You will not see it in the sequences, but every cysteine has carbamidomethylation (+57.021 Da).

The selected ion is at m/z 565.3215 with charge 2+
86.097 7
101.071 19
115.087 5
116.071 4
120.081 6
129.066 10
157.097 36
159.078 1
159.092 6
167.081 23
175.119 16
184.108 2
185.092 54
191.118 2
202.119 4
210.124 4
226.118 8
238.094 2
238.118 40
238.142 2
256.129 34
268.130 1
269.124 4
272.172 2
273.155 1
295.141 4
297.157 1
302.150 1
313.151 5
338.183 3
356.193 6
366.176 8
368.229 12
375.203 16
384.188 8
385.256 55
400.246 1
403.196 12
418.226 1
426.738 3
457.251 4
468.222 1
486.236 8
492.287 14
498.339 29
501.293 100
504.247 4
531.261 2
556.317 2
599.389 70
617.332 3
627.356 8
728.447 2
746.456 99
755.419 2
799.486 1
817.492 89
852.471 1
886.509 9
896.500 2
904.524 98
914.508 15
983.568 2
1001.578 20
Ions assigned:
imm. L/I 86.097
a2+ 101.071
imm. F 120.081
b2+ 129.066
int PS-CO 157.097
int SA 159.078
int PS-H2O 167.081
y1+ 175.119
int PS 185.092
b3+ 226.118
int APS-H2O 238.118
int APS 256.129
b4-H2O+ 295.141
b4+ 313.151
a5+ 356.193
b5-H2O+ 366.176
y3-NH3+ 368.229
b5+ 384.188
y3+ 385.256
y7-H2O++ 400.246
int PSAF 403.196
y9-H2O++ 492.287
y4+ 498.339
y9++ 501.293
int PSAFT 504.247
b6+ 531.261
precursor-H2O++ 556.317
y5+ 599.389
int PSAFTI 617.332
y6-H2O+ 728.447
y6+ 746.456
y7-H2O+ 799.486
y7+ 817.492
y8-H2O+ 886.509
y8+ 904.524
y9-H2O+ 983.568
y9+ 1001.578
Potential peptides: {"GAPSAFTIPIR": "99%"}
Mods: none; Elemental formula: C52H84N14O14; Monoisotopic mass: 1128.6291 Da; Error: -0.6 ppm; Backbone bonds with an ion: 8 of 10; Protein: Formate--tetrahydrofolate ligase (fhs, A0ABX6EL56); Protein positions: 522-532; Measured neutral mass: 1128.628 Da
Likely also present: IHVFSAWPQAVANPR, 3+, precursor 564.97. Ions: y2+ 272.172, y4+ 457.251, y6+ 627.356, y7+ 755.419, y8+ 852.471

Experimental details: Source organism: Methylocystis hydrogenophila. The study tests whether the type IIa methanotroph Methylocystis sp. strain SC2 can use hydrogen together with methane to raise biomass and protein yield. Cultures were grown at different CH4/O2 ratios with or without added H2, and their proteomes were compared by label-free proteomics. The proteins had been digested by trypsin. Source instrument: Q Exactive.